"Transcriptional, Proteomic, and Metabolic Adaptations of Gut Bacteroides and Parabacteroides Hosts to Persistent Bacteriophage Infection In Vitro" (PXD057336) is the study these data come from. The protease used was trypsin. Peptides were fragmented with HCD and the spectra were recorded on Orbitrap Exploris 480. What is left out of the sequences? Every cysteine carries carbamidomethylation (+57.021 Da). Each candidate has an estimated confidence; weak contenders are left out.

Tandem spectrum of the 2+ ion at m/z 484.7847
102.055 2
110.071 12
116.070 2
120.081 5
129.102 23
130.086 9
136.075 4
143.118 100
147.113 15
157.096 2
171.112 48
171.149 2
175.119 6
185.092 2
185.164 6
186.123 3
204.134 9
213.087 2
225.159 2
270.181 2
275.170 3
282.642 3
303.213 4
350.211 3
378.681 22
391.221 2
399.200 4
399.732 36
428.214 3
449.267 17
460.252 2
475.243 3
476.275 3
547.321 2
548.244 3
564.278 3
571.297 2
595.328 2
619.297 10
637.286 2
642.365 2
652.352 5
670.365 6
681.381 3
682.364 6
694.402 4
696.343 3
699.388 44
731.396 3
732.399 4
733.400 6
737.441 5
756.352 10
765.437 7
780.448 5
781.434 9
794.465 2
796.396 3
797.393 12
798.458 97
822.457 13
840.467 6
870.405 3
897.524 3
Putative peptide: AVVGRPNAGK, probability 99%
Calculated mass: 967.5563 Da | Bond coverage: 7 of 9 | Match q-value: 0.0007 | Specificity: one end was not made by the enzyme
Ion assignments: 143.118 [a2] | 798.458 [y8] | 171.112 [b2] | 699.388 [y7] | 399.732 [y8^2+] | 129.102 [y1-H2O] | 449.267 [y9^2+] | 147.113 [y1] | 822.457 [b9] | 781.434 [y8-NH3] | 130.086 [y1-NH3] | 204.134 [y2] | 765.437 [b8] | 682.364 [y7-NH3] | 737.441 [a8] | 694.402 [b7] | 476.275 [precursor-NH3^2+] | 897.524 [y9] | 186.123 [y2-H2O] | 275.170 [y3] | 642.365 [y6] | 157.096 [internal-VG] | 391.221 [y8-NH3^2+] | 270.181 [b3] | 794.465 [a9]